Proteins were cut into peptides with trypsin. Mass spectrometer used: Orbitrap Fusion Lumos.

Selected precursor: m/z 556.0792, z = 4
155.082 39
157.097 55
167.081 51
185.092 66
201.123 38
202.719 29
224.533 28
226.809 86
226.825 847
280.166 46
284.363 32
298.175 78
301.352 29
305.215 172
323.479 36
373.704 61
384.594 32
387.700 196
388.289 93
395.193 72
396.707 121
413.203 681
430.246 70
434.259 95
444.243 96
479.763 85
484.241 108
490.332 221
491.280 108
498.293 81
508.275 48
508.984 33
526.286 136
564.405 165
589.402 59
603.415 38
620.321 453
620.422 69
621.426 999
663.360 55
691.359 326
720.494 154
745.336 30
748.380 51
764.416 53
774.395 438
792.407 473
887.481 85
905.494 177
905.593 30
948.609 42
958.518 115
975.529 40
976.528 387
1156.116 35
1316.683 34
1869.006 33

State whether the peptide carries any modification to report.
Yes, the following: a TMTpro tag on the N-terminus and a TMTpro tag on K15.

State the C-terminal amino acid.
Leucine or isoleucine (L/I).

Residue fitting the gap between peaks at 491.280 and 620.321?
The difference is 129.041, which corresponds to glutamate (E), residue mass 129.043.

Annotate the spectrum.
  157.097 int. VG
  167.081 int. PS-H2O
  185.092 int. PS
  201.123 int. SL
  280.166 int. PSL-H2O
  298.175 int. PSL
  305.215 intact tag
  413.203 int. PSLD
  434.259 b1
  490.332 int. GK(+304.21)
  491.280 b2
  526.286 int. PSLDL
  564.405 y2
  589.402 int. VGK(+304.21)
  603.415 y3-H2O
  620.321 b3
  621.426 y3
  663.360 a4
  691.359 b4
  720.494 y4
  764.416 a5
  774.395 b5-H2O
  792.407 b5
  887.481 b6-H2O
  905.494 b6
  948.609 y6
  958.518 b7-H2O
  976.528 b7

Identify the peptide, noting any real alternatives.
(+304.21)-EGEATLAPSLDLVGK(+304.21)I, confident

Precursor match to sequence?
With a calculated m/z of 556.0788, the error comes to +0.7 ppm.

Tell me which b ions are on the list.
b1, b2, b3, b4, b5, b6 and b7.

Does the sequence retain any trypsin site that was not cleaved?
1, located after K15.

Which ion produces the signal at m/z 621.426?
m/z 621.426: y3, the last 3 residues (GKI), charge 1+.